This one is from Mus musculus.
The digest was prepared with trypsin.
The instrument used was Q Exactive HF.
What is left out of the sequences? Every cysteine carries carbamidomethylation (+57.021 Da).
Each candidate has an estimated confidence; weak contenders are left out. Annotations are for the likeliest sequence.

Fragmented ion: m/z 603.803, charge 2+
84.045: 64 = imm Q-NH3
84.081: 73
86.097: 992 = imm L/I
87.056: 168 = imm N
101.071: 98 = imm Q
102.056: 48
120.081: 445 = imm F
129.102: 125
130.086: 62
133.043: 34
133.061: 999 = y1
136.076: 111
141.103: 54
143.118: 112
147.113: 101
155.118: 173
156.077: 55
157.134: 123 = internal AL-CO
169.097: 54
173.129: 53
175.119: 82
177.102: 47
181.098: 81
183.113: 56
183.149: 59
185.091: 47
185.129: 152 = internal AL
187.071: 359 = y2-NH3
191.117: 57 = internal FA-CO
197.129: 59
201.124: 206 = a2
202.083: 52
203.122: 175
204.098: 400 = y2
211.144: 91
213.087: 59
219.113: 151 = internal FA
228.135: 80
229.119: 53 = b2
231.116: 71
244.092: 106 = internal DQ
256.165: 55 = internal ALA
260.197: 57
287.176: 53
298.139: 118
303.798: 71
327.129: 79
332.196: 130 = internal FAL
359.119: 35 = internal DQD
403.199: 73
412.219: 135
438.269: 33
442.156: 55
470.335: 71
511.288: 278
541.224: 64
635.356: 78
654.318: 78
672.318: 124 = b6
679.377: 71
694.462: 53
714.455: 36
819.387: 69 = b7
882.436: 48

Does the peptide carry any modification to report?
Nope.

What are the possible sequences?
1) LDQDTVFALAN (near certain, 99%)

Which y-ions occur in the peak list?
y1 and y2.

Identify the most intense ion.
The ion y1 accounts for m/z 133.061: the last residue (N), charge 1+.

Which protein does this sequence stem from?
Alpha-1-antitrypsin 1-1 (Serpina1a, P07758), residues 194 to 204; number of other genes with the same peptide: 3.

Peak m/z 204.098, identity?
m/z 204.098 is y2: the last 2 residues (AN), charge 1+.